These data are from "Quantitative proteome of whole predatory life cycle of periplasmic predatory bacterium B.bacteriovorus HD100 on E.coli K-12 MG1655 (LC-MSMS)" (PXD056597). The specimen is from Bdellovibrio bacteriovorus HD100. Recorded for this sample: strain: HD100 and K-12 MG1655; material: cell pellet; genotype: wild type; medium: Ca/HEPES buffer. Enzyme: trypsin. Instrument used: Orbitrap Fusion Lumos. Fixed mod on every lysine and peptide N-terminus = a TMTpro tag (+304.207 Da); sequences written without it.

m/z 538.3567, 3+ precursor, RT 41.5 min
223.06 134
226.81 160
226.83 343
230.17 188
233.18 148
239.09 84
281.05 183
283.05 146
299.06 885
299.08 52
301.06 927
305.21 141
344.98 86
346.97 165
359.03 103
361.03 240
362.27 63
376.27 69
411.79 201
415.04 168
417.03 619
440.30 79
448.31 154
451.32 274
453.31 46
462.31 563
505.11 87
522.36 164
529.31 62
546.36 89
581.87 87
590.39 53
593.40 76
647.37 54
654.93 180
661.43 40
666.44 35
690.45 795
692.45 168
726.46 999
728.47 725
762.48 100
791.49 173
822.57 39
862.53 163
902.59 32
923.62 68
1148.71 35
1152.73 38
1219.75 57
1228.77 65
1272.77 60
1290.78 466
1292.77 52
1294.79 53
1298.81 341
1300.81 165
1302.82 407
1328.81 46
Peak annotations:
451.32: y1 +K
522.36: y2 +A
593.40: y3 +A
690.45: y4 +P
923.62: b3 +SVK
462.31: b3^2
546.36: b5^2 +PA
581.87: b6^2 +A
453.31: b3-H2O^2
305.21: cleaved tag
Rank 1: SVKPAAK, very likely
PTMs: only the fixed ones | Molecular formula: C55[13C]21H132N12[15N]6O18 | Calculated monoisotopic mass: 1612.0494 Da | Share of listed intensity explained: 19% | Protein match: RxLR effector protein (AZI85_13320, A0A150WC05) | Species: Bdellovibrio bacteriovorus | Observed mass: 1612.048 Da | Stretches of unproven order: S1-K3